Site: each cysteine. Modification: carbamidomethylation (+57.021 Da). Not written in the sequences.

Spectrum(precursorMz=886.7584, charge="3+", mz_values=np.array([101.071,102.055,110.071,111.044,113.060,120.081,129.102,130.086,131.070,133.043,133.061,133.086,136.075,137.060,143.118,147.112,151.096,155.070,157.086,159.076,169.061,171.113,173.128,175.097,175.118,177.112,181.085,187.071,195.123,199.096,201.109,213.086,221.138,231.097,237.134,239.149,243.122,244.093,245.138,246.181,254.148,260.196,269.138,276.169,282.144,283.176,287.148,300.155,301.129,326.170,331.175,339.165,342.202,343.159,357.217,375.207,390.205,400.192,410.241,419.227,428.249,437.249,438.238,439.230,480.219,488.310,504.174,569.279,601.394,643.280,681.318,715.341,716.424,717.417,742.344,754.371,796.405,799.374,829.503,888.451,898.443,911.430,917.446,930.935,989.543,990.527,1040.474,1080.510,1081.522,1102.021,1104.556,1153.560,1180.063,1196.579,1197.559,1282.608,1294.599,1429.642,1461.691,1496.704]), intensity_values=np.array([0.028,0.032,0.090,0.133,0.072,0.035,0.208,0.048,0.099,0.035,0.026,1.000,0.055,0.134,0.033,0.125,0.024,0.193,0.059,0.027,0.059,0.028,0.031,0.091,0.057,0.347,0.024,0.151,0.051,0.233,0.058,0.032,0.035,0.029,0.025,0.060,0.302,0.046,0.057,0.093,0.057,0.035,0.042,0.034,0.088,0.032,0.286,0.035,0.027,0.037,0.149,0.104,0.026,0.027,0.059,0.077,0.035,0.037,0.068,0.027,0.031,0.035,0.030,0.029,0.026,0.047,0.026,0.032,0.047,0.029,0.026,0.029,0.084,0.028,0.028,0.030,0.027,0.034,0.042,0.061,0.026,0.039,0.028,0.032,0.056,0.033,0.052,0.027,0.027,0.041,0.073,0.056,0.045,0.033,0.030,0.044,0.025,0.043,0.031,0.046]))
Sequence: EGLGVNEVHYVDNQDCIDLIEVK
Match confidence: almost certain, 99%
Alternative assignments: none in contention
Modifications: only the fixed ones | Theoretical neutral mass: 2657.2643 Da | Precursor error: -4.1 ppm | Cleavages seen: 13 of 22 | Source protein: Unconventional myosin-VI (Myo6, Q64331) | Species: Mus musculus | Measured neutral mass: 2657.253 Da | Stretches of unproven order: E1-G2, G4-V5, N6-V8, H9-V11, D12-Q14, I20-E21
Ions assigned: 101.07 = immonium Q, 102.06 = a1, 110.07 = immonium H, 129.10 = y1-H2O, 130.09 = y1-NH3, 133.04 = immonium C(cam), 136.08 = immonium Y, 147.11 = y1, 159.08 = a2, 169.06 = b2-H2O, 187.07 = b2, 246.18 = y2, 282.14 = b3-H2O, 300.16 = b3, 339.17 = b4-H2O, 342.20 = internal IDL, 343.16 = internal VNE, 357.22 = y3-H2O, 438.24 = b5-H2O, 480.22 = internal NEVH, 488.31 = y4, 504.17 = internal DCID, 601.39 = y5, 681.32 = b7-H2O, 716.42 = y6, 829.50 = y7, 917.45 = b9-H2O, 930.94 = y15++, 989.54 = y8, 1080.51 = b10-H2O, 1081.52 = b10-H2O 13C, 1102.02 = y18++, 1104.56 = y9, 1180.06 = y20++, 1294.60 = b12-H2O, 1461.69 = y12

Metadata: The analysed material came from Mus musculus. Anti-FLAG immunoaffinity purification from lysates of NMuMG cells stably expressing FLAG-METTL7A1 or empty vector; proteins analysed by LC-MS/MS on a Q Exactive. Enzyme: trypsin. The measurements were made on Q Exactive.